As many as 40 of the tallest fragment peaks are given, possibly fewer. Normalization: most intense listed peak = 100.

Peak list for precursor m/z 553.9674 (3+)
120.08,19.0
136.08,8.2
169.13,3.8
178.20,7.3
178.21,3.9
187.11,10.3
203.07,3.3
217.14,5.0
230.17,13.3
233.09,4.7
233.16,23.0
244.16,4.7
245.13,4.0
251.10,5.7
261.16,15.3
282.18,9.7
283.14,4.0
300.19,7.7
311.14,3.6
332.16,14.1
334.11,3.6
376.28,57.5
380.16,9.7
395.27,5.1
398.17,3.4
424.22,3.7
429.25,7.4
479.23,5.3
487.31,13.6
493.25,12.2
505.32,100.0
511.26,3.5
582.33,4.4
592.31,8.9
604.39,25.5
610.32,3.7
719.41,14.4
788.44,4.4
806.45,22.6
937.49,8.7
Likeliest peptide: LFYSVLMSDVEK[TMT6plex] [99%]
Modified residues: a TMT 6/10/11-plex tag on K12
Chemical formula: C74[13C]4H123N14[15N]O22S
Theoretical neutral mass: 1658.8792 Da
Explained intensity: 90%
Bonds covered: 10 of 11
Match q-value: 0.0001
Source protein: NADP-dependent malic enzyme (Me1, P06801)
Location: 85-96
Taxon: Mus musculus
Measured neutral mass: 1658.880 Da
Residues whose order the peaks leave open: L1-F2
Marked peaks: 376.28: y1, 505.32: y2, 604.39: y3, 719.41: y4, 806.45: y5, 937.49: y6, 261.16: b2, 424.22: b3, 511.26: b4, 610.32: b5, 487.31: y2-H2O, 244.16: y2-H2O(2+), 788.44: y5-H2O, 493.25: b4-H2O, 592.31: b5-H2O, 233.16: a2, 582.33: a5, 187.11: internal SV, 203.07: internal SD, 217.14: internal LM-CO, 233.09: internal YS-H2O, 245.13: internal LM, 251.10: internal YS, 282.18: internal SVL-H2O, 283.14: internal FY-CO, 300.19: internal SVL, 311.14: internal FY, 334.11: internal MSD, 380.16: internal FYS-H2O, 398.17: internal FYS, 120.08: imm(F), 136.08: imm(Y), 230.17: intact tag

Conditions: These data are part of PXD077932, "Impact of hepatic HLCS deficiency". The sample comes from Mus musculus. Sample details: run type: fraction series; material: liver; genotype: Hlcs floxed; time: 24 h fasted; tmt mix: eGFP-injected control and iCre-injected Hlcs liver knockout; fraction: 8. Peptides were generated by digestion with trypsin. Mass spectrometer Orbitrap Fusion Lumos, fragmentation HCD.